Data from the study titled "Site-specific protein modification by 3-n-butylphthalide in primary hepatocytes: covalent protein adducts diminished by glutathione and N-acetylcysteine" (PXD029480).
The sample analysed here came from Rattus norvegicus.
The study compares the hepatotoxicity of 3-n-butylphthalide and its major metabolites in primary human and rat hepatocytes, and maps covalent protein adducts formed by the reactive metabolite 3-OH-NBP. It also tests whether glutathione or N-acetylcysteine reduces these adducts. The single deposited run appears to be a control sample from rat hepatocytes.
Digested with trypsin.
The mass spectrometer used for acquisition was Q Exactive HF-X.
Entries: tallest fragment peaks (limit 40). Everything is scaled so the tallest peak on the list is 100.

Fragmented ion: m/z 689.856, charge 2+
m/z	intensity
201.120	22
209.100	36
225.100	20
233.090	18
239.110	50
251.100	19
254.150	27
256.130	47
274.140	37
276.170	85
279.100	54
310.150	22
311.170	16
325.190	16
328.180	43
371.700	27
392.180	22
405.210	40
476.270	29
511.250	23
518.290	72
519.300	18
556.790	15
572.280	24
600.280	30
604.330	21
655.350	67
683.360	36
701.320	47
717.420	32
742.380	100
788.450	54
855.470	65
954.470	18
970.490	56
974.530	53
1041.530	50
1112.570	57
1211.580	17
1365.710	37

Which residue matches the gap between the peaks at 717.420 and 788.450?
They sit 71.030 apart, and that matches alanine (A) (residue mass 71.037).

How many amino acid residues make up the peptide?
Residue count: 12.

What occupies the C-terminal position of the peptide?
Residue: lysine (K).

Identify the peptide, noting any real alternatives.
TATMWALQSIEK [99%]

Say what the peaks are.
{"b(3)-H2O+": 256.13, "b(3)+": 274.14, "y(4)+": 476.27, "y(5)+": 604.33, "y(6)+": 717.42, "y(7)+": 788.45, "y(8)+": 974.53}

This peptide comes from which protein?
Transmembrane protein 205 (Tmem205, A6JNV8), residues 111 to 122 (not unique: other genes encoding it, 1).